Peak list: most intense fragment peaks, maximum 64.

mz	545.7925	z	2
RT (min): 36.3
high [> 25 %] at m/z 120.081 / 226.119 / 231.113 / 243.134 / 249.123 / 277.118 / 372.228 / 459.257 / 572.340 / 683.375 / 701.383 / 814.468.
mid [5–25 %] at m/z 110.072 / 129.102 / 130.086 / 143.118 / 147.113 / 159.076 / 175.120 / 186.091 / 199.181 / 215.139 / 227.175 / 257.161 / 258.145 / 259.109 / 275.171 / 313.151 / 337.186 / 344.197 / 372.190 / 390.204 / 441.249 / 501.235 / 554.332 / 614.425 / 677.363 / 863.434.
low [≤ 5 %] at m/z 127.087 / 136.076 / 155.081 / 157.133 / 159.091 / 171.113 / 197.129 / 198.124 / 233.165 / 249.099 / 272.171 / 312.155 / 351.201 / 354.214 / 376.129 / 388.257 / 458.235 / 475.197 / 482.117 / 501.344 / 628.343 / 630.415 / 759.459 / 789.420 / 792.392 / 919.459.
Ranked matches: {"EFLELSPQK": 0.99}
Modifications: none
Matched intensity: 77%
Bonds covered: 7 of 8
Organism: Homo sapiens
Measured neutral mass: 1089.570 Da
Stretches of unproven order: E1-F2
Fragment annotation: {"120.081": "immonium F", "129.102": "y1-H2O", "130.086": "y1-NH3", "147.113": "y1", "198.124": "internal PQ-CO", "215.139": "internal LE-CO", "226.119": "internal PQ", "243.134": "internal LE", "249.123": "a2", "257.161": "y2-H2O", "258.145": "y2-NH3", "259.109": "b2-H2O", "275.171": "y2", "277.118": "b2", "313.151": "internal SPQ", "354.214": "y3-H2O", "372.190": "b3-H2O", "372.228": "y3", "390.204": "b3", "441.249": "y4-H2O", "459.257": "y4", "501.235": "b4-H2O", "554.332": "y5-H2O", "572.340": "y5", "683.375": "y6-H2O", "701.383": "y6", "814.468": "y7"}

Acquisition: The sample comes from Homo sapiens. Fragmentation = HCD.